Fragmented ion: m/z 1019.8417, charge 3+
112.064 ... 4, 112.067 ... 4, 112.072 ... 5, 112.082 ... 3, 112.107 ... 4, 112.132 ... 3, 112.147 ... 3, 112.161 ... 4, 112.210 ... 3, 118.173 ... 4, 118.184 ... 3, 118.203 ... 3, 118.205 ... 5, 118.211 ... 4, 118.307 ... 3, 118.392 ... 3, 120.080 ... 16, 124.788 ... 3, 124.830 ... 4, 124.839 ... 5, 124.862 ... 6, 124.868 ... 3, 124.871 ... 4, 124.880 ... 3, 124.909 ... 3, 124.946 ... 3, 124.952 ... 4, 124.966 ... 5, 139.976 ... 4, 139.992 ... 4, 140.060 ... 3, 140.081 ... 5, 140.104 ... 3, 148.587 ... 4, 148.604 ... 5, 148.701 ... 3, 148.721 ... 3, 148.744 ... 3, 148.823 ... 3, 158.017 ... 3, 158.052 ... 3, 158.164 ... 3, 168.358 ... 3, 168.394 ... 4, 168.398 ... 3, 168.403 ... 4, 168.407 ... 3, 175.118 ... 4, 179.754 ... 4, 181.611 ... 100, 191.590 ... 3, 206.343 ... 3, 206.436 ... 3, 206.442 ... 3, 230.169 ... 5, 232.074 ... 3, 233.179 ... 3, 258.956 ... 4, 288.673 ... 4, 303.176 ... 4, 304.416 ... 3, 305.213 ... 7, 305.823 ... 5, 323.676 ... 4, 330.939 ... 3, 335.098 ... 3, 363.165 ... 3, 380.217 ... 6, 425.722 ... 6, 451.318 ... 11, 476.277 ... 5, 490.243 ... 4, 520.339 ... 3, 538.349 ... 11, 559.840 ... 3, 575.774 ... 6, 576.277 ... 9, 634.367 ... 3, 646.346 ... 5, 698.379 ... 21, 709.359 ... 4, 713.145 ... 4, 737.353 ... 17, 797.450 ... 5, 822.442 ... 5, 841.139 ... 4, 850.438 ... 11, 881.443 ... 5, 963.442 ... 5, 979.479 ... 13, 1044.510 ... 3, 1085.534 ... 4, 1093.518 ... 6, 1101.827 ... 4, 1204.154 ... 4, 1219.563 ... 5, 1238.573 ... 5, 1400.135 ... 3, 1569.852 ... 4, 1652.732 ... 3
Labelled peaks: y1 +K[+304.2071] at 451.318, y2 +S at 538.349, y3 +C[+57.0215] at 698.379, y4 +V at 797.450, y7 +GC[+57.0215]A at 1085.534, b2 +[+304.2071]-GN at 476.277, b4 +TC[+57.0215] at 737.353, b5 +L at 850.438, b6 +E at 979.479, b7 +N at 1093.518, y2-H2O at 520.339, b9-H2O at 1219.563, a4 at 709.359, a5 at 822.442, int(NFT) at 363.165, F immonium at 120.080, cleaved tag at 305.213
Proposed sequence: [+304.2071]-GNTC[+57.0215]LENGSFLLNFTGC[+57.0215]AVC[+57.0215]SK[+304.2071]
Chance of being right: 90%
Elemental formula: C118[13C]14H211N31[15N]4O41S3; Bond coverage: 10 of 21; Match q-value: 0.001; Protein: Protein Churchill (CHURC1, Q8WUH1); Protein's organism: Homo sapiens; Measured neutral mass: 3056.503 Da

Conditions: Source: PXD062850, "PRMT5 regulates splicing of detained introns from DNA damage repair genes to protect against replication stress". The sample originates from Homo sapiens. Experimental condition: material: Merkel cell carcinoma cells. The digestion used trypsin. Mass spectrometer: Orbitrap Eclipse. Fragmentation method: HCD.